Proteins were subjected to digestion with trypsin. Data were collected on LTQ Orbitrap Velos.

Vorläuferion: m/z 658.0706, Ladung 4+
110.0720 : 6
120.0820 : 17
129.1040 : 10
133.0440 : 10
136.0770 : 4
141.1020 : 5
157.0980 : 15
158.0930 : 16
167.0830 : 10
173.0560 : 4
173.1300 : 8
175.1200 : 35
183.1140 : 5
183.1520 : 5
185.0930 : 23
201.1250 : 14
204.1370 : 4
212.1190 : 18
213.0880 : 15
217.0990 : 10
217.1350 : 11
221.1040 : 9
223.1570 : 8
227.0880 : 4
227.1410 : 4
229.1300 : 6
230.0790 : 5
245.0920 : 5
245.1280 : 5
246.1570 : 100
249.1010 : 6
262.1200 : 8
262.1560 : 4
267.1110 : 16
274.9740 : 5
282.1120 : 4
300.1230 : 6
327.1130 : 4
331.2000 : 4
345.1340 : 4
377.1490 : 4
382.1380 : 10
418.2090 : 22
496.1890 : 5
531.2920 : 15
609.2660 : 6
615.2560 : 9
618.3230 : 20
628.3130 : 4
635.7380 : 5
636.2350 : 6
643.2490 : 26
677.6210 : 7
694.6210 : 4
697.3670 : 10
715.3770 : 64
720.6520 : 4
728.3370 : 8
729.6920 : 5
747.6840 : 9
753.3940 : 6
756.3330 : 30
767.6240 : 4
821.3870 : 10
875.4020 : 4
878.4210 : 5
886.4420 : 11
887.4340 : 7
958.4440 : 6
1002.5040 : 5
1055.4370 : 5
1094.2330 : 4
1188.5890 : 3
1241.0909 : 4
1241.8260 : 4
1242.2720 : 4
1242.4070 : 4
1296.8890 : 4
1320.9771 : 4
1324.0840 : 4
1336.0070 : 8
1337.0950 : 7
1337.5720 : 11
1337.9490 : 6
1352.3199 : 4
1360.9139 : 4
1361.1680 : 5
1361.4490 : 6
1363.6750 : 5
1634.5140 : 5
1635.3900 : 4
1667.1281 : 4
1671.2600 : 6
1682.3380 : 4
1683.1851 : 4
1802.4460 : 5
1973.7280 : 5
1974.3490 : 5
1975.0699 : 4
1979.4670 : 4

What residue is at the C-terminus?
Arginine, symbol R.

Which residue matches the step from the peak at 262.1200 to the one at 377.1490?
The observed gap, 115.0290, agrees with the residue mass of aspartate (D), 115.0269.

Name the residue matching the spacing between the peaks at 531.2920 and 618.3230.
The spacing of 87.0310 matches serine (S), whose residue mass is 87.0320.

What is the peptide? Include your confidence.
FNDEHIPDSPFKVDIC[Carbamidomethyl]PSIGDAR
Estimated probability: 99%
Competing matches: nothing close

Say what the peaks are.
175.1200: y1; 246.1570: y2; 418.2090: y4; 531.2920: y5; 618.3230: y6; 715.3770: y7; 875.4020: y8; 262.1200: b2; 377.1490: b3; 643.2490: b5; 756.3330: b6; 1055.4370: b9; 821.3870: b14^2+; 158.0930: y1-NH3; 229.1300: y2-NH3; 697.3670: y7-H2O; 245.0920: b2-NH3; 615.2560: a5; 728.3370: a6; 157.0980: internal-SP-CO; 167.0830: internal-SP-H2O; 173.0560: internal-GD; 173.1300: internal-SI-CO; 183.1140: internal-SI-H2O; 185.0930: internal-SP; 201.1250: internal-SI; 213.0880: internal-PD; 217.1350: internal-PF-CO; 230.0790: internal-ND; 245.1280: internal-PF; 249.1010: internal-EH-H2O; 267.1110: internal-EH; 282.1120: internal-PDS-H2O; 300.1230: internal-PDS; 382.1380: internal-DEH; 110.0720: H immonium; 120.0820: F immonium; 133.0440: C(cam) immonium

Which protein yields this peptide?
Calponin-homology (CH) domain-containing protein (MGAL_10B092334B, A0A8B6CEG0), residues 2396 to 2418.

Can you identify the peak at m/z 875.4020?
Identity of m/z 875.4020: y8 - the last 8 residues (CPSIGDAR), charge 1+.

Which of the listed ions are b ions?
b2, b3, b5, b6, b9 and b14.

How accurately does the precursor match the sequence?
The mass error is +9.7 ppm, as the calculated m/z is 658.0642.